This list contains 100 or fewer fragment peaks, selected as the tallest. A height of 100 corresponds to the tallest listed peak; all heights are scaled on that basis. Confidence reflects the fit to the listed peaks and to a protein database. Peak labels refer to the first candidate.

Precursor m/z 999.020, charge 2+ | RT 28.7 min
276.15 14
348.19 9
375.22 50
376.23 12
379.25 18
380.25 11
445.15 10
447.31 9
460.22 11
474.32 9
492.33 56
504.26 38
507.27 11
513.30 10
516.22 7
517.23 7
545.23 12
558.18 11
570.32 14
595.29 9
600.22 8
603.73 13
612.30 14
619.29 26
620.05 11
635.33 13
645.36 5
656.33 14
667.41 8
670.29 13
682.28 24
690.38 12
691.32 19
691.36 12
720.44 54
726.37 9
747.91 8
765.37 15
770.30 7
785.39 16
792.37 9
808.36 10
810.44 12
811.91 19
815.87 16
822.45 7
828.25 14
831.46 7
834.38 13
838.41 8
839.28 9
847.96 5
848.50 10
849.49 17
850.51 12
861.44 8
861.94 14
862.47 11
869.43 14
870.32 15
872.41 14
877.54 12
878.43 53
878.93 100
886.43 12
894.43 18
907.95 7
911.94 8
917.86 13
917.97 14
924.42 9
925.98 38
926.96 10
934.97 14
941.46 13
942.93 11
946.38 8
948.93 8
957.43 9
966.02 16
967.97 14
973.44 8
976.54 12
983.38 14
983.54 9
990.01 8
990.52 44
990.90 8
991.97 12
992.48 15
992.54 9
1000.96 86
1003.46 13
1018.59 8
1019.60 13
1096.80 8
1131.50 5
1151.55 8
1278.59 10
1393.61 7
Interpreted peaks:
- 878.93: y16^2+ 13C
- 492.33: b4
- 720.44: b6
- 878.43: y16^2+
- 375.22: y3
- 990.52: precursor-NH3^2+
- 504.26: y4
- 925.98: b17^2+
- 619.29: y5
- 811.91: b15^2+
- 869.43: y16-H2O^2+
- 934.97: y17^2+
- 276.15: y2
- 861.94: b16^2+ 13C
- 848.50: b7
- 474.32: b4-H2O
- 861.44: b16^2+
- 990.01: precursor-H2O^2+
- 1018.59: b9
- 831.46: b7-NH3
- 645.36: b12-H2O^2+
Rank 1: KIHIIDQGLGMTADEVEK (confidence 99%)
Share of listed intensity explained: 38%
Cleavages seen: 11 of 17
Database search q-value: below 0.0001
Neutral mass: 1996.025 Da
Order not shown by the fragments: H3-I4, I5-D6, G8-L9, G10-A13

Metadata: Taxonomy: Flavobacterium sp. F52. Recorded for this sample: material: whole cells; medium: minimal A medium with glucose. Proteins were proteolysed with trypsin. The peptides were measured on Orbitrap Fusion.